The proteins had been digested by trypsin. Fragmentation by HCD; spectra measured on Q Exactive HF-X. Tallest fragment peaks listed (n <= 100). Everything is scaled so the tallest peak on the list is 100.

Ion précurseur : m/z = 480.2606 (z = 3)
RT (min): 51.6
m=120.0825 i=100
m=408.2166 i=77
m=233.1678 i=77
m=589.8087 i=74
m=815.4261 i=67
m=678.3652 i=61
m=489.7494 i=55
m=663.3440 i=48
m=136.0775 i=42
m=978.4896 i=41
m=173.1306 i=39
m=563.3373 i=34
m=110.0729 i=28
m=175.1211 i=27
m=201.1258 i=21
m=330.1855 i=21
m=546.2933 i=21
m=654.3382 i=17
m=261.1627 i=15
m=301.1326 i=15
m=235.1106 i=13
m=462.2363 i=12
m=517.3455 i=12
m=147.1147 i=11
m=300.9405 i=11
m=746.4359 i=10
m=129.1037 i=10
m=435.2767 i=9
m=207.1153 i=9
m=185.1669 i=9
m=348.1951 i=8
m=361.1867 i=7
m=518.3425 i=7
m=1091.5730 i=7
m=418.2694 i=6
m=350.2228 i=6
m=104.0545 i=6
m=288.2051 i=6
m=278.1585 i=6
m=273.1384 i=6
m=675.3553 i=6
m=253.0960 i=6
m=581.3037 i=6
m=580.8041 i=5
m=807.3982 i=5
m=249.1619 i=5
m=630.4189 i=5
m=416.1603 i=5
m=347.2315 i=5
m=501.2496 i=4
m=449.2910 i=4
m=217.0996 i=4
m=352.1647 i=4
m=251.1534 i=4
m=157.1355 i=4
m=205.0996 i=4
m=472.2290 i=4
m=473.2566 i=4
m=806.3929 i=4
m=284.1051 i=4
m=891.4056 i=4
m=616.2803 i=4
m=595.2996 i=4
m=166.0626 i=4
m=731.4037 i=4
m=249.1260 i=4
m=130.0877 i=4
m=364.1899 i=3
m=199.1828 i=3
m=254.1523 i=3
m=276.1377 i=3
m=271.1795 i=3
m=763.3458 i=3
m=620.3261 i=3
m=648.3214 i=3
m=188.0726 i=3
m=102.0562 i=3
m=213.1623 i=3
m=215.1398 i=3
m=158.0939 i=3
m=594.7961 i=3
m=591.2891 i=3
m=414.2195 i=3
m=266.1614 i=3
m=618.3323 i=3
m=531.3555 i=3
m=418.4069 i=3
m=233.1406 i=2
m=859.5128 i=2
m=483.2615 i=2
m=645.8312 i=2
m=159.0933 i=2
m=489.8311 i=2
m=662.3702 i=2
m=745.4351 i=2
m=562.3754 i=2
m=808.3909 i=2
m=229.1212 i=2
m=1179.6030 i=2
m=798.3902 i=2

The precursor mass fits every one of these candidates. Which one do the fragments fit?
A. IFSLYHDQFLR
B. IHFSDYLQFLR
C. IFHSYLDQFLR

Selected: A, IFSLYHDQFLR.

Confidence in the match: 99%
Fragment ions:
110.0729 → immonium H
120.0825 → immonium F
136.0775 → immonium Y
158.0939 → y1-NH3
173.1306 → int(SL-CO)
175.1211 → y1
201.1258 → int(SL)
207.1153 → int(FS-CO)
217.0996 → int(FS-H2O)
233.1678 → a2
235.1106 → int(FS)
253.0960 → int(HD)
261.1627 → b2
271.1795 → y2-NH3
273.1384 → int(YH-CO)
276.1377 → int(QF)
288.2051 → y2
301.1326 → int(YH)
330.1855 → b3-H2O
348.1951 → b3
364.1899 → int(SLY)
408.2166 → y6^2+
414.2195 → int(LYH)
416.1603 → int(YHD)
435.2767 → y3
489.7494 → y7^2+
501.2496 → int(SLYH)
546.2933 → y8^2+
563.3373 → y4
580.8041 → y9-H2O^2+
581.3037 → y9-H2O^2+ isotope
589.8087 → y9^2+
654.3382 → y10-H2O^2+
663.3440 → y10^2+
678.3652 → y5
815.4261 → y6
978.4896 → y7
1091.5730 → y8